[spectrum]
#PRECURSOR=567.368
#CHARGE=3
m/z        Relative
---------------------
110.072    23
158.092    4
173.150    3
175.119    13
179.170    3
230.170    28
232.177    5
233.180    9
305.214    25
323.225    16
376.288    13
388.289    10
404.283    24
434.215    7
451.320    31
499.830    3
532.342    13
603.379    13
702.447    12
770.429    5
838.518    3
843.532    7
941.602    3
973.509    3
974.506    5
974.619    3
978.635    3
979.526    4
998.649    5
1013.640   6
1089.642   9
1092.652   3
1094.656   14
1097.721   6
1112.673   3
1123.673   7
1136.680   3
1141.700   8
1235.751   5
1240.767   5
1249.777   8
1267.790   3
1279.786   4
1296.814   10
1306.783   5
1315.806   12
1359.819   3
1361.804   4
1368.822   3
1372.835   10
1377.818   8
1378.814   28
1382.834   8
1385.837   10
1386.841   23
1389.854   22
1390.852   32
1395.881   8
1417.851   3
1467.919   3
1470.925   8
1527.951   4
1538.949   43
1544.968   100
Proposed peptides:
* (tmtpro)-VQAVK(tmtpro)DK(tmtpro): 98%
Calculated monoisotopic mass: 1699.0814 Da
Taxon: Python bivittatus
Neutral mass: 1699.082 Da
Residues whose order the peaks leave open: K5-D6
Identified fragments:
- 451.320: y1
- 998.649: y3
- 499.830: y3^2+
- 1097.721: y4
- 1296.814: y6
- 404.283: b1
- 532.342: b2
- 603.379: b3
- 702.447: b4
- 1249.777: b6
- 1279.786: y6-NH3
- 376.288: a1
- 305.214: cleaved tag

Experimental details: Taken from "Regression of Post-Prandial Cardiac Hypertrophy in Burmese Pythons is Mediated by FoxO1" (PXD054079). Sample source (organism): Python bivittatus. The sample: material: heart ventricle tissue; mixed: pooled feeding timepoints (TMT multiplex). The peptides result from digestion with trypsin. For these measurements the instrument was Q Exactive HF-X. Peaks come from MaxQuant's processed lists, in which most multiply charged fragments are given as 1+.